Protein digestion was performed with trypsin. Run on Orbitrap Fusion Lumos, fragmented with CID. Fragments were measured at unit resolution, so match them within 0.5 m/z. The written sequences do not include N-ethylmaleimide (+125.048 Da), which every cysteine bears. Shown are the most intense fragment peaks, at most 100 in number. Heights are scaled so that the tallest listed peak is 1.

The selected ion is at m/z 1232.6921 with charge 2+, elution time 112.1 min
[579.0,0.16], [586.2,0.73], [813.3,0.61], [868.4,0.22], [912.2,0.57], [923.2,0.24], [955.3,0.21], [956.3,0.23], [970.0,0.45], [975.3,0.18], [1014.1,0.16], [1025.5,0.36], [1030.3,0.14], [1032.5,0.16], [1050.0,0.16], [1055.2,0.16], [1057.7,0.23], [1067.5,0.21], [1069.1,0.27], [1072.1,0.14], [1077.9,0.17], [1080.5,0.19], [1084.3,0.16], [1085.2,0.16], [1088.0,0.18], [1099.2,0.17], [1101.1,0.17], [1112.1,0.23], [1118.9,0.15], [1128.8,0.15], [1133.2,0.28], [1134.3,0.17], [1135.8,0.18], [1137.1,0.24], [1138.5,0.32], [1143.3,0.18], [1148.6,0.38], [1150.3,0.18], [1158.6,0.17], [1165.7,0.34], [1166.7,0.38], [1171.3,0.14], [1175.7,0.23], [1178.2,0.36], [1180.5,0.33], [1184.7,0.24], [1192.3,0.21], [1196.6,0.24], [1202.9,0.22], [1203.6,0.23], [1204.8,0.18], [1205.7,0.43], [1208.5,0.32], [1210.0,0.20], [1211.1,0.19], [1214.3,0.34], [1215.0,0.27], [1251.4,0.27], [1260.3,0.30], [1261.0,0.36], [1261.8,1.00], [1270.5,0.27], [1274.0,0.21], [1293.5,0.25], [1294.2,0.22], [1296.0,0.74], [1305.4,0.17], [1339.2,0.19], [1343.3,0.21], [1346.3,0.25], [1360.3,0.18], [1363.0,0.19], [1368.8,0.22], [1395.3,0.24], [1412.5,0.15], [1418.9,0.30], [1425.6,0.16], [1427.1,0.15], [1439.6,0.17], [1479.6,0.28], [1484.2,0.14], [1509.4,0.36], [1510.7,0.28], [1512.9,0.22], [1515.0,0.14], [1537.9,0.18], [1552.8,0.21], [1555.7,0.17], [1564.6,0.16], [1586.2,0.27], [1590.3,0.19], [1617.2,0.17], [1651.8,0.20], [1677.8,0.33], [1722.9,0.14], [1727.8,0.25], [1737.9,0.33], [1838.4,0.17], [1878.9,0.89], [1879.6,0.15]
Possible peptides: {"VALASGLVESGDNIIIVAGVPVGTGR": "strong"}
PTMs: none | Calculated monoisotopic mass: 2463.3697 Da | Error: -0.0 ppm | Cleavages seen: 6 of 25 | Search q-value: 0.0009 | Neutral mass: 2463.370 Da | Stretches of unproven order: V1-I14, G19-V20, P21-R26
Matched peaks: 586.2: y6, 813.3: y9, 912.2: y10, 1025.5: y11, 1138.5: y12, 1439.6: b15, 1552.8: b16, 1651.8: b17, 1722.9: b18, 1878.9: b20